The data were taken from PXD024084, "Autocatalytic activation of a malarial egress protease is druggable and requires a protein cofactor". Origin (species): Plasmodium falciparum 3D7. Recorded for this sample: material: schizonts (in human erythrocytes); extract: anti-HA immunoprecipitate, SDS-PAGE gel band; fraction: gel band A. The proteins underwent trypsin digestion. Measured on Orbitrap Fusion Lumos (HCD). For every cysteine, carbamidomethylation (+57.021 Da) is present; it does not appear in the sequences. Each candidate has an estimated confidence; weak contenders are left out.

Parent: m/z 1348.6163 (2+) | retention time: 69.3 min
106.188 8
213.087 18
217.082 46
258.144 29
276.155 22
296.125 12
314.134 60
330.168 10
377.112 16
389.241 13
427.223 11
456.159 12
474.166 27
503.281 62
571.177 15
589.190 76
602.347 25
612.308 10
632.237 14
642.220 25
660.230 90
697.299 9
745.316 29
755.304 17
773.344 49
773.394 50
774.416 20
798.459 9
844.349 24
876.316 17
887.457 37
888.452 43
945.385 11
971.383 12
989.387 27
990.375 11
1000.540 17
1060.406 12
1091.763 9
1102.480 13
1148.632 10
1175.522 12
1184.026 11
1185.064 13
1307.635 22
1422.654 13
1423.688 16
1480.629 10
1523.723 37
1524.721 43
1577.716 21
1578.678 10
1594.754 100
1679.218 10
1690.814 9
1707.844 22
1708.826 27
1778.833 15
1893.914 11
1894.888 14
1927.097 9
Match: TDIPDTCDAIATDCFLNGNVNIEK
Confidence: 0.99
Mods: only the fixed ones
Monoisotopic mass: 2695.2105 Da
Bond coverage: 15 of 23
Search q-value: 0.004
Protein match: Serine-repeat antigen protein 6 (SERA6, Q9TY96)
Residues: 310-333
Taxon: Plasmodium falciparum
Stretches of unproven order: T1-D2, D5-C7, D8-A9, C14-F15, N17-N19, E23-K24
Fragment assignments:
- int PD, 213.087
- b2+, 217.082
- y2-H2O+, 258.144
- y2+, 276.155
- int PDT-H2O, 296.125
- int PDT, 314.134
- b3+, 330.168
- int DTC, 377.112
- y3+, 389.241
- b4+, 427.223
- int PDTC, 474.166
- y4+, 503.281
- int PDTCD, 589.190
- y5+, 602.347
- int PDTCDA, 660.230
- y8+, 887.457
- b9-H2O+, 971.383
- b9+, 989.387
- y9+, 1000.540
- b10+, 1102.480
- y21-NH3++, 1175.522
- y21++, 1184.026
- y11+, 1307.635
- y12+, 1422.654
- y13+, 1523.723
- y13+ iso1, 1524.721
- y14-NH3+, 1577.716
- y14+, 1594.754
- y15-NH3+, 1690.814
- y15+, 1707.844
- y17+, 1893.914